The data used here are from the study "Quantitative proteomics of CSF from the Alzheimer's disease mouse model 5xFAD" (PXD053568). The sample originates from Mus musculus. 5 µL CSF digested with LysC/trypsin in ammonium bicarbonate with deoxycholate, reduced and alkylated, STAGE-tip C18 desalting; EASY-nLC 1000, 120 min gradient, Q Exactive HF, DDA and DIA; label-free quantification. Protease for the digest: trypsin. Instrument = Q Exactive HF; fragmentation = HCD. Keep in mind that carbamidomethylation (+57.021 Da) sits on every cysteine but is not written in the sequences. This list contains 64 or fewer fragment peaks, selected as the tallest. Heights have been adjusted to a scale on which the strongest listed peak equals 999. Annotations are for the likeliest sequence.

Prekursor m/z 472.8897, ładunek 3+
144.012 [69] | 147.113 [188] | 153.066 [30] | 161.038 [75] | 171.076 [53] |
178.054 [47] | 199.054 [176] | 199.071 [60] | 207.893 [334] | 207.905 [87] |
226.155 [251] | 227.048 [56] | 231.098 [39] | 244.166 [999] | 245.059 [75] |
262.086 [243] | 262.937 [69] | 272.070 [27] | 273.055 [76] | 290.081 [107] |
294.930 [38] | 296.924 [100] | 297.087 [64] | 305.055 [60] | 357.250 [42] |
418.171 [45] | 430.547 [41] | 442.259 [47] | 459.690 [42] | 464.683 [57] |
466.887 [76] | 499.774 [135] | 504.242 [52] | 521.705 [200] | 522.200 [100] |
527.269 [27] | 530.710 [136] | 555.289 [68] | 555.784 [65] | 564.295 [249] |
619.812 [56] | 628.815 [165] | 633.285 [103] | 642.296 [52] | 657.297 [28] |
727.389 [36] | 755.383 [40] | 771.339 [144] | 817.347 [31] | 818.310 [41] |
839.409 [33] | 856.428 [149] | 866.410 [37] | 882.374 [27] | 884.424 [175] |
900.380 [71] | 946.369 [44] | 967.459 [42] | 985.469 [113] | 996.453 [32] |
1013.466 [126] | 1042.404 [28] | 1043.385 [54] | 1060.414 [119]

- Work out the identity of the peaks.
  y1 +K	147.113
y2 +P	244.166
y3 +I	357.250
y7 2+	442.259
y8 2+ +D	499.774
y9 2+ +E	564.295
y10 2+ +E	628.815
b2 +CE	290.081
b6	818.310
b7 +Q	946.369
b8 +N	1060.414
b8 2+	530.710
y2-H2O	226.155
y9-H2O 2+	555.289
y9-NH3 2+	555.784
y10-H2O 2+	619.812
b2-H2O	272.070
b7-H2O 2+	464.683
b8-H2O	1042.404
b8-NH3	1043.385
b8-H2O 2+	521.705
b8-NH3 2+	522.200
a2	262.086
precursor-H2O 3+	466.887
int RQQN	527.269

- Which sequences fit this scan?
  CEEDRQQNIPK
Estimated confidence: 0.99

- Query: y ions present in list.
  y1, y2, y3, y7, y8, y9 and y10.